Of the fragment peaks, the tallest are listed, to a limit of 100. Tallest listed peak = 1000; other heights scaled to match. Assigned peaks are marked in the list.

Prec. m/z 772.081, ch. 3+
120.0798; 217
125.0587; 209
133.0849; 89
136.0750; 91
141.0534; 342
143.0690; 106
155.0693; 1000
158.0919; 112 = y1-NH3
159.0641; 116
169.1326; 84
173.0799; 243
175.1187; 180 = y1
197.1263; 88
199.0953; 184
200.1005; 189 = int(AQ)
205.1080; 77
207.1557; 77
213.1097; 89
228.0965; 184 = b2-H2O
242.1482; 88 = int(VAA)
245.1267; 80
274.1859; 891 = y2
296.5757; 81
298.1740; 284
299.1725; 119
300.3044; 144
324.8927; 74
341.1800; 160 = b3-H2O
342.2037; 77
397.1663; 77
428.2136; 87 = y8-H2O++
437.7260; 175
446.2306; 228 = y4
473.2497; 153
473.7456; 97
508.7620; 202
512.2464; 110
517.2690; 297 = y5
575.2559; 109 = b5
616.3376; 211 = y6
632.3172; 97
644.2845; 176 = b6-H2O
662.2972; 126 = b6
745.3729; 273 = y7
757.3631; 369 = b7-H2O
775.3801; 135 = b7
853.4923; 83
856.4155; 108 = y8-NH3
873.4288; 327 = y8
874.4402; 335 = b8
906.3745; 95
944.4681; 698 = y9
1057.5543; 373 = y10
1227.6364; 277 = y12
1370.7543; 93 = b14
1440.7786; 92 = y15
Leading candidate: (cam)-STLTDSLVAAAGIIAQEVAGDVR
Conf.: 70%
Precursor neutral mass: 2313.221 Da

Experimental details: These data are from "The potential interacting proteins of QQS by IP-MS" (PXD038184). Organism: Arabidopsis thaliana. Recorded for this sample: material: anthers; time: flower stage 12-15; extract: immunoprecipitate. The protease here was trypsin. The instrument was LTQ, and the fragmentation method was HCD.